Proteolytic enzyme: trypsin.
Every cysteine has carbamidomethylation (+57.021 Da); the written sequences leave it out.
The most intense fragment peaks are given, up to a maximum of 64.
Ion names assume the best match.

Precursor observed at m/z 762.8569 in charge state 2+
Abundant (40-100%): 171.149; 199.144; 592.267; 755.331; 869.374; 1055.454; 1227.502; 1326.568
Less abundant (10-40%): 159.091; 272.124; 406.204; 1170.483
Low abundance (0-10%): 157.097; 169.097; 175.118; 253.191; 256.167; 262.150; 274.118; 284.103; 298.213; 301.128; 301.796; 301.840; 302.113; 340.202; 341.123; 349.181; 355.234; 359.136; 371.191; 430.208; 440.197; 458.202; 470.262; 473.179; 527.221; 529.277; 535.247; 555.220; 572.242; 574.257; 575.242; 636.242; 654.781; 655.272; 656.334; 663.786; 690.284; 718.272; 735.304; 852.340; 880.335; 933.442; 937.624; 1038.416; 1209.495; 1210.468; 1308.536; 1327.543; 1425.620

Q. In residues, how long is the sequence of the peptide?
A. Number of residues: 14.

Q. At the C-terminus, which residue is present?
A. It is arginine (R).

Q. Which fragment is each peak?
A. y1 +R (175.118), y2 +S (262.150), y3 +S (349.181), y4 +G (406.204), y5 +E (535.247), y6 +G (592.267), y7 +Y (755.331), y8 +N (869.374), y9 +W (1055.454), y10 +D (1170.483), y11 +G (1227.502), y12 +V (1326.568), y12++ (663.786), b2 +VV (199.144), b3 +V (298.213), b4 +G (355.234), b5 +D (470.262), b6 +W (656.334), b8 +NY (933.442), y6-H2O (574.257), y6-NH3 (575.242), y8-NH3 (852.340), y9-NH3 (1038.416), y11-H2O (1209.495), y11-NH3 (1210.468), y12-H2O++ (654.781), y12-NH3++ (655.272), a2 (171.149), internal VG (157.097), internal VVG (256.167), internal VGD (272.124), internal DW-CO (274.118), internal WN (301.128), internal DW (302.113), internal GDW (359.136), internal VVGD (371.191), internal VGDW (458.202), internal GDWN (473.179), immonium W (159.091)

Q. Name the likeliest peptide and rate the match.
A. VVVGDWNYGEGSSR (prob. 99%)

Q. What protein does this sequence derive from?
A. Aconitate hydratase, mitochondrial (SMACR_03518, A0A8S9A201), residues 625 to 638.

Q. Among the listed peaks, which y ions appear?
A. y1, y2, y3, y4, y5, y6, y7, y8, y9, y10, y11 and y12.

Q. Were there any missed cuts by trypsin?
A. Count: 0.

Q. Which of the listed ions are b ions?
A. b2, b3, b4, b5, b6 and b8.